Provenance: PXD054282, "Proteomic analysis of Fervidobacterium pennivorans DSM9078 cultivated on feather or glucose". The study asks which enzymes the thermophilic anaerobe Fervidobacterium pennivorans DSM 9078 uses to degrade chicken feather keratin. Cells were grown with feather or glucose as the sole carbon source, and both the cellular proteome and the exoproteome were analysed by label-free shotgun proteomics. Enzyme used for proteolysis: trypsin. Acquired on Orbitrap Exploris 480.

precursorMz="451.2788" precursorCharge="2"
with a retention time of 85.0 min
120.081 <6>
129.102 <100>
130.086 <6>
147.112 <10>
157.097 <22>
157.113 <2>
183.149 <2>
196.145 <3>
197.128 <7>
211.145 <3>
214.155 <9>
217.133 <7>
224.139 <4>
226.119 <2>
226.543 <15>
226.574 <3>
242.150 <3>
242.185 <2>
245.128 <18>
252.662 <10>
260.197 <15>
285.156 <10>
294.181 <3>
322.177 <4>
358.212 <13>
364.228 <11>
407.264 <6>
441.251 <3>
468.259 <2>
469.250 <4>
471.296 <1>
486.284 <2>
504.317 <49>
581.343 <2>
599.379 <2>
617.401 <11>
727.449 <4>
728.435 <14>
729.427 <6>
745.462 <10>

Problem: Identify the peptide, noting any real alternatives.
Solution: GVQLPFLK (high, 99%)

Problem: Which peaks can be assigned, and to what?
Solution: imm F at 120.08, a2 at 129.10, y1-NH3 at 130.09, y1 at 147.11, b2 at 157.10, internal LP-CO at 183.15, internal LP at 211.15, internal QL-CO at 214.16, internal PF-CO at 217.13, internal QL at 242.15, y2-H2O at 242.19, internal PF at 245.13, y4++ at 252.66, y2 at 260.20, b3 at 285.16, internal LPF at 358.21, y3 at 407.26, internal LPFL at 471.30, y4 at 504.32, y5 at 617.40, y6-NH3 at 728.44, y6 at 745.46

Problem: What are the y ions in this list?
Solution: y1, y2, y3, y4, y5 and y6.

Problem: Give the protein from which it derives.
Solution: ABC-type dipeptide transport system, periplasmic component (Ferpe_1837, H9UEE5), residues 241 to 248.